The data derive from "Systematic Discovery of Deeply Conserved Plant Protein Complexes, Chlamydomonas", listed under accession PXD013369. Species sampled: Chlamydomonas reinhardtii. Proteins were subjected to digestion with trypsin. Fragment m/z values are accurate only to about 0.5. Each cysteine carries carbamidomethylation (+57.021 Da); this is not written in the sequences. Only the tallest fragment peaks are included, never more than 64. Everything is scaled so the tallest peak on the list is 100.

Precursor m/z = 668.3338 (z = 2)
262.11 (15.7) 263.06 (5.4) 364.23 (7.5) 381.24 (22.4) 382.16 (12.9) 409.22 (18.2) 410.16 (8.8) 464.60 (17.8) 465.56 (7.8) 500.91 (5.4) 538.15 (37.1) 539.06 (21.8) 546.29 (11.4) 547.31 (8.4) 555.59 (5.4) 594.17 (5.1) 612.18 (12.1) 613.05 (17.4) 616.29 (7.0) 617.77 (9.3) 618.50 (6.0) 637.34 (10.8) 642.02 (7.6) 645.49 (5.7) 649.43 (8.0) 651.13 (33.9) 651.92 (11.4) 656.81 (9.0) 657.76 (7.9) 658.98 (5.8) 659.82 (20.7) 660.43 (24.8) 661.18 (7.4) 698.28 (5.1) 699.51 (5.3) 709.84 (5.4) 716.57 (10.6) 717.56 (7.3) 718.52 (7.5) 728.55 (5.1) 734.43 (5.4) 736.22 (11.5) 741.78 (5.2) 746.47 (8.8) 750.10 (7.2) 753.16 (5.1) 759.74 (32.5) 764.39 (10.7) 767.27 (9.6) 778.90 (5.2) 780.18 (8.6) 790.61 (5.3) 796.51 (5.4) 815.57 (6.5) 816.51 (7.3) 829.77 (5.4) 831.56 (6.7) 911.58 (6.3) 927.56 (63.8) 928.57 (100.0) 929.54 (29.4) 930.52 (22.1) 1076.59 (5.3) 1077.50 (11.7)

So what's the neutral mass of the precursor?
1334.653 Da; that is (m/z − 1.00728) times 2.

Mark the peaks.
b3 = 262.11, a4 = 381.24, b4 = 409.22, y10²⁺ = 538.15, y5 = 546.29, y7 = 716.57, y9 = 927.56, b11 = 1076.59

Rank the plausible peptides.
GGFFPNGLNGDIK (0.99)

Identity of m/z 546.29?
What appears at m/z 546.29 is y5, namely the last 5 residues (NGDIK), charge 1+.

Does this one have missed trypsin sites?
No missed cleavages.

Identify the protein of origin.
Desiccation-related protein PCC13-62 (CHLRE_01g033300v5, A8HQR8), residues 282 to 294.

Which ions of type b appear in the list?
b3, b4 and b11.